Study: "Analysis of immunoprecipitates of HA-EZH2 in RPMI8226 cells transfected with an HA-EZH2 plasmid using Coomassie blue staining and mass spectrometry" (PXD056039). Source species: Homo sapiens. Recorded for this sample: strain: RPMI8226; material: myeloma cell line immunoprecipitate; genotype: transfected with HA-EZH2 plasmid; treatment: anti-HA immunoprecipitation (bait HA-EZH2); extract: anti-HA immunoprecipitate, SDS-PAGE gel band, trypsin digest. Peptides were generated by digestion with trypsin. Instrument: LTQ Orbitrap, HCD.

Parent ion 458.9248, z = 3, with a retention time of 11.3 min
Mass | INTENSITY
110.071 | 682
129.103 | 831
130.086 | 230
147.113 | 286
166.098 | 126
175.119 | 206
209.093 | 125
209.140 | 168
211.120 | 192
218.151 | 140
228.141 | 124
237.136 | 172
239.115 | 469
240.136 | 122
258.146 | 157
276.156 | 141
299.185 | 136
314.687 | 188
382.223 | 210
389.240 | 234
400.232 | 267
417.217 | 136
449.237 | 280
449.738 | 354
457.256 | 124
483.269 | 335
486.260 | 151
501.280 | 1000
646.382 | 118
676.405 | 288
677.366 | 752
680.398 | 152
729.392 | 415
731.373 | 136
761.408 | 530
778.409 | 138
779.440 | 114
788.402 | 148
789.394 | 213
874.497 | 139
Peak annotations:
147.113  y1 +K
276.156  y2 +E
389.240  y3 +I
646.382  y5 +EK
761.408  y6 +D
874.497  y7 +L
228.141  b2 +RA
299.185  b3 +A
400.232  b4 +T
501.280  b5 +T
729.392  b7 +LD
129.103  y1-H2O
130.086  y1-NH3
258.146  y2-H2O
314.687  y5-H2O++
211.120  b2-NH3
382.223  b4-H2O
483.269  b5-H2O
486.260  internal-LDEK
Assignment: RAATTLDEKIEK
Certainty: confident
Mods: none
Calculated monoisotopic mass: 1373.7514 Da
Precursor mass error: +0.8 ppm
Share of listed intensity explained: 53%
Protein: Probable ATP-dependent RNA helicase DDX27 (DDX27, Q96GQ7)
Neutral mass: 1373.753 Da